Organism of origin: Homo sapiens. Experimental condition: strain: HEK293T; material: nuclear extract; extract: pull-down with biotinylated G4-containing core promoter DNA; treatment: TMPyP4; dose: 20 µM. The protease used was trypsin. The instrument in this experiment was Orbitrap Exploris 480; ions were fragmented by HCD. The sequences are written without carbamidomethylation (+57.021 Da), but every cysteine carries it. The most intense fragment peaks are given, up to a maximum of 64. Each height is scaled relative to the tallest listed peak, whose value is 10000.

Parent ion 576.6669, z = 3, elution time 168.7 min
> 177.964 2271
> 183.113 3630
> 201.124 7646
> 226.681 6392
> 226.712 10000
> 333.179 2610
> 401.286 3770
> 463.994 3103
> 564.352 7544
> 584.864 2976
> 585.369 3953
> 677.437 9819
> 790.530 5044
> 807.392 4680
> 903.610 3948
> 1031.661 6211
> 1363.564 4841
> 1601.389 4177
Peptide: EVLSMHQILLYLLR, 99%
Modifications: none; Chemical formula: C80H134N20O20S; Backbone bonds with an ion: 7 of 13; From protein: Ribonuclease 3 (DROSHA, Q9NRR4); Species: Homo sapiens; Observed mass: 1726.979 Da
Assignments:
> 177.964 2271 (n/a)
> 183.113 3630 (n/a)
> 201.124 7646 (a2)
> 226.681 6392 (n/a)
> 226.712 10000 (n/a)
> 333.179 2610 (n/a)
> 401.286 3770 (y3)
> 463.994 3103 (n/a)
> 564.352 7544 (y4)
> 584.864 2976 (y9 2+)
> 585.369 3953 (y9 2+ iso1)
> 677.437 9819 (y5)
> 790.530 5044 (y6)
> 807.392 4680 (b7-H2O)
> 903.610 3948 (y7)
> 1031.661 6211 (y8)
> 1363.564 4841 (n/a)
> 1601.389 4177 (n/a)